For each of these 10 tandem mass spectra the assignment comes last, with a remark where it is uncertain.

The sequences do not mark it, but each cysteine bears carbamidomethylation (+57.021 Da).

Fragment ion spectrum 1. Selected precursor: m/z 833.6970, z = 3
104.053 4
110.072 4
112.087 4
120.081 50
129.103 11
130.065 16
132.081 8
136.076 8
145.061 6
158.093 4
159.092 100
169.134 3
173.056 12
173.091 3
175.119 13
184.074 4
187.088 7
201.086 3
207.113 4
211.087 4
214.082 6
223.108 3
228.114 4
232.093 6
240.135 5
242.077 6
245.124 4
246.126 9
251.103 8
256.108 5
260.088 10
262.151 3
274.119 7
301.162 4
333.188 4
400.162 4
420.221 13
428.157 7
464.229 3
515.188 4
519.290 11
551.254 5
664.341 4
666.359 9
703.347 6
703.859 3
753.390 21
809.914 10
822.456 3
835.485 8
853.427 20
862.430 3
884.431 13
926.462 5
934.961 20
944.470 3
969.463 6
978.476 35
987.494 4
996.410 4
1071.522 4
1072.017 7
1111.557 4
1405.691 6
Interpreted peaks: y1 +R 175.119, y2 +S 262.151, y3 +A 333.188, y4 +S 420.221, y5 +V 519.290, y6 +F 666.359, y7 +S 753.390, y8 +M 884.431, y11 +GGL 1111.557, b2 +DG 173.056, b3 +S 260.088, b9 996.410, y1-NH3 158.093, y2-NH3 245.124, y15-H3PO4 1405.691, y15-H3PO4++ 703.347, y17-H3PO4++ 809.914, y18-H3PO4++ 853.427, y19-H3PO4++ 934.961, y20-H3PO4++ 978.476, y21-H3PO4++ 1071.522, b3-H2O 242.077, b4-H2O 428.157, b5-H2O 515.188, a2 145.061, a3 232.093, int. SY-CO 223.108, int. SW-CO 246.126, int. SY 251.103, int. SW-H2O 256.108, int. SW 274.119, int. SGR 301.162, int. YSGR 464.229, imm. M 104.053, imm. R-NH3 112.087, imm. F 120.081, imm. Y 136.076, imm. W 159.092, y21-H3PO4++ M+1 1072.017
Plausible peptides:
1. DGSWSYSGRPGS(ph)AGGLMSFVSASR (high)

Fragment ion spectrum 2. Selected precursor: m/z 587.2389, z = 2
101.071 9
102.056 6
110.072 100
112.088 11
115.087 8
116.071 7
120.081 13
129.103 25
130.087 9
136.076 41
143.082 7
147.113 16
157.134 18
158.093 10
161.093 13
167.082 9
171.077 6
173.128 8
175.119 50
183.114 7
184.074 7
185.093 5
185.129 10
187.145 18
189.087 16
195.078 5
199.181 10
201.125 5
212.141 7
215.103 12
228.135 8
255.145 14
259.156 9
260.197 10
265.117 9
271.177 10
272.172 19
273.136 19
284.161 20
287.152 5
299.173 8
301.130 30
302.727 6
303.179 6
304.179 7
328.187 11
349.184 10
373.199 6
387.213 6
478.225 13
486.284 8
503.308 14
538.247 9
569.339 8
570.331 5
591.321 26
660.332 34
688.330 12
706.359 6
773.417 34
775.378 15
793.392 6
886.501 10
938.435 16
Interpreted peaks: y1 +R 175.119, y2 +P 272.172, y5 +TAF 591.321, y6 +D 706.359, b2 +HY 301.130, y1-NH3 158.093, y2-NH3 255.145, y7-H3PO4 775.378, y8-H3PO4 938.435, a2 273.136, precursor-H3PO4++ 538.247, imm. H 110.072, imm. R-NH3 112.088, imm. F 120.081, imm. Y 136.076
Plausible peptides:
1. HYS(ph)DTAFPR (high)

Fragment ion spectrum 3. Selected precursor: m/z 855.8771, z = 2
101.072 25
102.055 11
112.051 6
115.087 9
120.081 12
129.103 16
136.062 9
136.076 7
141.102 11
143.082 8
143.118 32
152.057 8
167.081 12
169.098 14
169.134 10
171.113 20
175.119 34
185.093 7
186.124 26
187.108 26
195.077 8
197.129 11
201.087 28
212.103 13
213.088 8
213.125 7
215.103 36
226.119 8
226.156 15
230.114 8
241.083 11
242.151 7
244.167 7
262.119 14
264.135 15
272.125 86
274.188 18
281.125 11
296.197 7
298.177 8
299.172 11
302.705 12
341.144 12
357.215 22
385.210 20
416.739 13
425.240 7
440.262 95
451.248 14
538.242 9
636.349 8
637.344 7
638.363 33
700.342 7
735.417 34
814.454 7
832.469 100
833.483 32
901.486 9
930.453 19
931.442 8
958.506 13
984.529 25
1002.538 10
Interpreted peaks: y1 +R 175.119, y2 +V 274.188, y4 +PS(ph) 538.242, y8 930.453, b2 +DV 215.103, b3 +G 272.125, b4 +I 385.210, y4-H3PO4 440.262, y6-H3PO4 638.363, y7-H3PO4 735.417, y8-H3PO4 832.469, y8-H3PO4++ 416.739, a2 187.108, a4 357.215, int. GI-CO 143.118, int. GI 171.113, int. QT-H2O 212.103, int. QT 230.114, int. IQ 242.151, int. GIQ 299.172, imm. Q 101.072
Plausible peptides:
1. DVGIQTS(ph)PPPTPS(ph)VR (medium)
2. DVGIQT(ph)SPPPTPS(ph)VR (very low)
The peaks do not settle the modification site.

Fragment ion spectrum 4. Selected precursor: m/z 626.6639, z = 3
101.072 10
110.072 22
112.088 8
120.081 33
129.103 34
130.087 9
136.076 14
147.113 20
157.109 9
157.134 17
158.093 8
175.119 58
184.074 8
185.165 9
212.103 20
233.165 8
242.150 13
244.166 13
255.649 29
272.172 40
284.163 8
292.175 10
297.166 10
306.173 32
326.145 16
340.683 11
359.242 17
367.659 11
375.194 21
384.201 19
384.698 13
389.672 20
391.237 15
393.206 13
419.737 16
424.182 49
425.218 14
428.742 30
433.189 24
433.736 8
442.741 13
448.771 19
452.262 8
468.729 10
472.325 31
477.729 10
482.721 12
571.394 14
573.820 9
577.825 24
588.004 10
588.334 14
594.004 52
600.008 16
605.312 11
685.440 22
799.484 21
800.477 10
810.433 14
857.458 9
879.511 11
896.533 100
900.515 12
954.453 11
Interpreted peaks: y1 +R 175.119, y3 +AL 359.242, y4 +I 472.325, y5 +V 571.394, y6 +N 685.440, y7 +N 799.484, y8 +P 896.533, y8++ 448.771, b2++ +RR 157.109, y1-NH3 158.093, y8-NH3 879.511, b4-H3PO4++ 255.649, b5-H3PO4++ 306.173, b6-H2O++ 389.672, b7-H3PO4++ 393.206, b7-H2O++ 433.189, b8-H3PO4++ 442.741, b8-H2O++ 482.721, b11-H3PO4++ 605.312, precursor-H3PO4+++ 594.004, int. PN 212.103, int. SVP 284.163, int. PNN 326.145, int. VPNN 425.218, imm. Q 101.072, imm. R-NH3 112.088
Plausible peptides:
1. RRQS(ph)TSSVPNNVIALR (fairly high)
2. RRQST(ph)SSVPNNVIALR (very low)
The peaks do not settle the modification site.

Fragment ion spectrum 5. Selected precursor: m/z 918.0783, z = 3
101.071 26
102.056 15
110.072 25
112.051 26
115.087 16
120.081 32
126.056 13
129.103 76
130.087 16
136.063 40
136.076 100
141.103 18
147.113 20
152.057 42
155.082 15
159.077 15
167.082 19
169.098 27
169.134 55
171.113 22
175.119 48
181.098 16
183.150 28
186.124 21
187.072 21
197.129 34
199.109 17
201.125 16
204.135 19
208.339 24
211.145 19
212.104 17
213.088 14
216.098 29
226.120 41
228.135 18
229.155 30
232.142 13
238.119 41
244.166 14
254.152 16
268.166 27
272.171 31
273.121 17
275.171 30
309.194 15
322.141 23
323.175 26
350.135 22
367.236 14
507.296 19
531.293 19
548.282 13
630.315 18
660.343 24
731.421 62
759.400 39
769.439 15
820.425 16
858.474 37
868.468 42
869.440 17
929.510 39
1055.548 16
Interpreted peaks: y1 +K 147.113, y2 +G 204.135, y3 +A 275.171, y6 +NAA 531.293, y7 +E 660.343, y8 +V 759.400, y9 +V 858.474, y10 +A 929.510, b2 +AD 187.072, y1-H2O 129.103, y1-NH3 130.087, y2-H2O 186.124, a2 159.077, imm. Q 101.071, imm. E 102.056
Plausible peptides:
1. ADSQADNSQEETIGT(ph)PVAVVENAAAGK (low)
2. ADSQADNSQEET(ph)IGTPVAVVENAAAGK (very low)
3. ADS(ph)QADNSQEETIGTPVAVVENAAAGK (very low)
4. ADSQADNS(ph)QEETIGTPVAVVENAAAGK (very low)
The peaks do not settle the modification site.

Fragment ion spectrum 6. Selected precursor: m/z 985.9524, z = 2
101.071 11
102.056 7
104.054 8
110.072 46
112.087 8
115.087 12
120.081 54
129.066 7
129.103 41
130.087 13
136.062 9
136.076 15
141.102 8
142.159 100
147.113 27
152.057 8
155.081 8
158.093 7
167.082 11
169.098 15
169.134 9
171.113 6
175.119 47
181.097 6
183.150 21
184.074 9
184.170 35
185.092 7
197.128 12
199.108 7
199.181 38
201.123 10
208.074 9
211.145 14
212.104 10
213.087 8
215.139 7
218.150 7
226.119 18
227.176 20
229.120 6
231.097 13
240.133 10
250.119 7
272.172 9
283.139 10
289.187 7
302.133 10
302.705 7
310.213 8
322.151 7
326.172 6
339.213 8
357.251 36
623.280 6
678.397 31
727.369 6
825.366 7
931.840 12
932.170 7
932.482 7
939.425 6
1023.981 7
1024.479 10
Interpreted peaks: y1 +K 147.113, y3 +PL 357.251, y6 +PSH 678.397, b2 +AG 129.066, y1-H2O 129.103, y1-NH3 130.087, a2 101.071, int. PSH 322.151, int. PSSDHV 623.280, imm. H 110.072, imm. F 120.081
Plausible peptides:
1. AGS(ph)PSSDHVLFDPSHPLK (very low)
2. AGSPSS(ph)DHVLFDPSHPLK (very low)
3. AGSPS(ph)SDHVLFDPSHPLK (very low)
The peaks do not settle the modification site.

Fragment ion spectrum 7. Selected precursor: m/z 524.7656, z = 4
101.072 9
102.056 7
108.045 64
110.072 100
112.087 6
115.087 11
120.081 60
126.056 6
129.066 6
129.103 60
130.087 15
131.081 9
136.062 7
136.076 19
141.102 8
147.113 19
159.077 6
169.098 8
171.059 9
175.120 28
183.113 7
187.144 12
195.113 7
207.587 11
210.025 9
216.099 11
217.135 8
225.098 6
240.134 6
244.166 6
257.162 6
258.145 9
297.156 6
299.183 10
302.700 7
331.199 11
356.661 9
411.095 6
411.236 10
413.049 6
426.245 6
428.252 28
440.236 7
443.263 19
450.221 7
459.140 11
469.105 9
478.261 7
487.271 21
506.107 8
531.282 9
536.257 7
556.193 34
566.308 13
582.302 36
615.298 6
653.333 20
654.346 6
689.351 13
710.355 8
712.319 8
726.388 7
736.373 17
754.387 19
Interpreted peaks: y1 +K 147.113, y4 +PAQ 443.263, y9++ 536.257, y11++ +SA 615.298, b3 +AAR 299.183, b6 +PAD 582.302, b7 +A 653.333, b8 +T 754.387, y1-H2O 129.103, y1-NH3 130.087, y2-H2O 257.162, y2-NH3 258.145, y7-H2O++ 450.221, y9-H3PO4++ 487.271, y11-H3PO4++ 566.308, b8-H2O 736.373, a2 115.087, a8 726.388, int. PAQ 297.156, imm. Q 101.072, imm. H 110.072, imm. R-NH3 112.087
Plausible peptides:
1. AARPADATISAPGRHT(ph)PAQK (fairly high)

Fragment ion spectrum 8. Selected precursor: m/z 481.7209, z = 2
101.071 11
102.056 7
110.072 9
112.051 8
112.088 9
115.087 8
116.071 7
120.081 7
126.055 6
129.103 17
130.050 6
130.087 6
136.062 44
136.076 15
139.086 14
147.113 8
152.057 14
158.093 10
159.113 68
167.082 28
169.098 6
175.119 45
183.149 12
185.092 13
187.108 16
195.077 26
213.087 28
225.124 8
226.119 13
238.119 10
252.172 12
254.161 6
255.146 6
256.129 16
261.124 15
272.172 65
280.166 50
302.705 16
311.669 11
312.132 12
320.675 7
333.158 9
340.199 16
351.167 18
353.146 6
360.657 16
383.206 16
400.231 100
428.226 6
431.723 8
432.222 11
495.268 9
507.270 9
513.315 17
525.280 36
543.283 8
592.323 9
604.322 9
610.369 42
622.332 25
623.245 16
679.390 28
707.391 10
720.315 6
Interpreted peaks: y1 +R 175.119, y2 +P 272.172, y5++ +PSS(ph) 312.132, y6 +P 720.315, y6++ 360.657, b1 +(ac)-S 130.050, y1-NH3 158.093, y2-H2O 254.161, y2-NH3 255.146, y4-H3PO4 428.226, y5-H3PO4 525.280, y6-H3PO4 622.332, y6-H3PO4++ 311.669, b2-H2O 225.124, a1 102.056, imm. R-NH3 112.088
Plausible peptides:
1. (ac)-SLPPSS(ph)PR (fairly high)
2. (ac)-SLPPS(ph)SPR (very low)
The peaks do not settle the modification site.

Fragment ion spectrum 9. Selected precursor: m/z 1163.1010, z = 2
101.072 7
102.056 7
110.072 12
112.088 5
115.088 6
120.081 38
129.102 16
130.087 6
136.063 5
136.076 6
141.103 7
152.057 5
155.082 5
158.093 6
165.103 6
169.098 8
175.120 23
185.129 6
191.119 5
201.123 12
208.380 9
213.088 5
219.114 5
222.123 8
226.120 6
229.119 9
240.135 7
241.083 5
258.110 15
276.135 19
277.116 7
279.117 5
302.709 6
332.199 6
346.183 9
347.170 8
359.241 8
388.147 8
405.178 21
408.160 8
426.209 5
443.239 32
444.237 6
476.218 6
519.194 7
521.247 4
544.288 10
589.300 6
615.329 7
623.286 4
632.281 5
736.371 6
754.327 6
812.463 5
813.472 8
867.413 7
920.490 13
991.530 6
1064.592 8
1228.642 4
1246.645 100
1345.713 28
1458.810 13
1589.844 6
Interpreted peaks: y1 +R 175.120, y3 +AL 359.241, y8 920.490, y9 +A 991.530, y12 +PSA 1246.645, y13 +V 1345.713, y14 +I 1458.810, y15 +M 1589.844, b2 +LA 185.129, b3 +F 332.199, b5 +QE 589.300, b6 +F 736.371, b7 +M 867.413, y1-NH3 158.093, y12-H2O 1228.642, b4-NH3 443.239, int. AP-CO 141.103, int. AP 169.098, int. AF-CO 191.119, int. AF 219.114, int. AAP 240.135, int. QE 258.110, int. FQ 276.135, int. FM 279.117, int. FQE 405.178, int. EFM 408.160, int. AFQE 476.218, int. EFMI 521.247, imm. Q 101.072, imm. E 102.056, imm. R-NH3 112.088, imm. F 120.081
Plausible peptides:
1. LAFQEFMIVPSAAPTFSEALR (high)

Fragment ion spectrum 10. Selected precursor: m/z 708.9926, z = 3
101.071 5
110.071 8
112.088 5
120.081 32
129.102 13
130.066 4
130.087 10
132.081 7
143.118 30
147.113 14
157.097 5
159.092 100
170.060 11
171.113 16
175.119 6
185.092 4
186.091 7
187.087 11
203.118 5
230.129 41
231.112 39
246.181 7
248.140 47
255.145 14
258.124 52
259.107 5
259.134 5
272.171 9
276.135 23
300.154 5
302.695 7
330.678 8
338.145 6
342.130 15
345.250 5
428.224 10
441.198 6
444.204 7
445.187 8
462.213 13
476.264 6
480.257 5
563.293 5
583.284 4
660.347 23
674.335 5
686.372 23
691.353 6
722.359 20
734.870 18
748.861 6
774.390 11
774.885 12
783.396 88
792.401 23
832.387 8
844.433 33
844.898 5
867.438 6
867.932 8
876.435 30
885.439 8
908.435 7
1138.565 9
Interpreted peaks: y1 +R 175.119, y2 +P 272.171, y4 +GF 476.264, y5 +S 563.293, y6 +P 660.347, y6++ 330.678, y8 +PS 844.433, y15++ 832.387, b2 +QF 276.135, b3 +W 462.213, y2-NH3 255.145, y11-H3PO4 1138.565, y13-H3PO4++ 691.353, y14-H3PO4++ 734.870, y15-H3PO4++ 783.396, y16-H3PO4++ 876.435, b2-H2O 258.124, b2-NH3 259.107, b3-H2O 444.204, b3-NH3 445.187, a1 101.071, a2 248.140, int. PS-CO 157.097, int. PS 185.092, int. PSSR 428.224, imm. R-NH3 112.088, imm. F 120.081, imm. W 159.092
Plausible peptides:
1. QFWPSSRPQS(ph)PSPSGFPR (fairly high)
2. QFWPSS(ph)RPQSPSPSGFPR (very low)
The peaks do not settle the modification site.

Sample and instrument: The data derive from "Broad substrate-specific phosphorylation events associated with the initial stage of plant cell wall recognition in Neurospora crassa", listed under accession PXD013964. The sample originates from Neurospora crassa. Protease used: trypsin. Instrument of acquisition: Q Exactive.